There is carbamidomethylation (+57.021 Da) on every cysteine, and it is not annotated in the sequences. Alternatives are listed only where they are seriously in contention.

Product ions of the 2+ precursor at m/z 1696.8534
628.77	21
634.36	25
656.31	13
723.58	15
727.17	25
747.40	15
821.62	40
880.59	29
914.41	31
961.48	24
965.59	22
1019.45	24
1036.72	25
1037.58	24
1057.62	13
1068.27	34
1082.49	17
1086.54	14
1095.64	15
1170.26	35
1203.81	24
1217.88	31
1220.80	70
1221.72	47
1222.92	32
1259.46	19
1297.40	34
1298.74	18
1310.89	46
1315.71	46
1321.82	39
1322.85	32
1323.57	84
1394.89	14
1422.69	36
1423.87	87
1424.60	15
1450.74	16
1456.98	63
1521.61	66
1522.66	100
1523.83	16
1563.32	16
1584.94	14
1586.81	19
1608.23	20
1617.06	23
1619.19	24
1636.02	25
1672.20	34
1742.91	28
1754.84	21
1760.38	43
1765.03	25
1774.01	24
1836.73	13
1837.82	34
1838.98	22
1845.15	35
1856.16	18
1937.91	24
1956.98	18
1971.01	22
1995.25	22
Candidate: FGSGWAWLVVNNGQLEIVTTPNQDNPLTEGK[Label:13C(6)15N(2)] [toss-up, 45%]; alternatively something unlisted [toss-up, 55%]
Peaks accounted for:
  1203.81 y11-NH3
  1217.88 b11
  1220.80 y11
  1221.72 y11 iso1
  1321.82 y12
  1322.85 y12 iso1
  1422.69 y13
  1521.61 y14
  1617.06 y15-H2O
  1971.01 b18

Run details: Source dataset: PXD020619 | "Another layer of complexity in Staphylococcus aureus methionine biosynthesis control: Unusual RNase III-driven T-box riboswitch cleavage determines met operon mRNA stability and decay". Origin (species): Staphylococcus aureus subsp. aureus str. Newman. Sample conditions: strain: Newman; material: cells; medium: chemically defined medium without methionine; treatment: methionine addition after methionine deprivation; dose: 10 mM methionine. Proteolysis: trypsin. Fragment masses are of low resolution, good to about 0.5 m/z.